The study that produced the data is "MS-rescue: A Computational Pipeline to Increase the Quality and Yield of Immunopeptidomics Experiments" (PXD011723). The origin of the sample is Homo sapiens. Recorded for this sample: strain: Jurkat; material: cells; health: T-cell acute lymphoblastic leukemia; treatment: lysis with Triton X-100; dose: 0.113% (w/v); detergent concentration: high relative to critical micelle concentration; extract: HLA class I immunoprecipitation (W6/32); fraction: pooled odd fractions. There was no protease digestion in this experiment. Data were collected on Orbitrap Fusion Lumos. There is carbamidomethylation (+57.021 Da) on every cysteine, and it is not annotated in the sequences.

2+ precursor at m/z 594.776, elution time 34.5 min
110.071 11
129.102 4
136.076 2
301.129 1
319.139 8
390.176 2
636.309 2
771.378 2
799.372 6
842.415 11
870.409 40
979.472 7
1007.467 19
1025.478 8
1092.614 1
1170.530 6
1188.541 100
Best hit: RTYASGYAHY, 90%
Mods: none
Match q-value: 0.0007
From protein: Zinc finger protein 330 (ZNF330, Q9Y3S2)
Residues: 306-315
Neutral mass: 1187.537 Da
Peak assignments:
m/z 110.07: immonium H
m/z 136.08: immonium Y
m/z 301.13: y2-H2O
m/z 319.14: y2
m/z 390.18: y3
m/z 636.31: b6
m/z 771.38: a7
m/z 799.37: b7
m/z 842.42: a8
m/z 870.41: b8
m/z 979.47: a9
m/z 1007.47: b9
m/z 1188.54: parent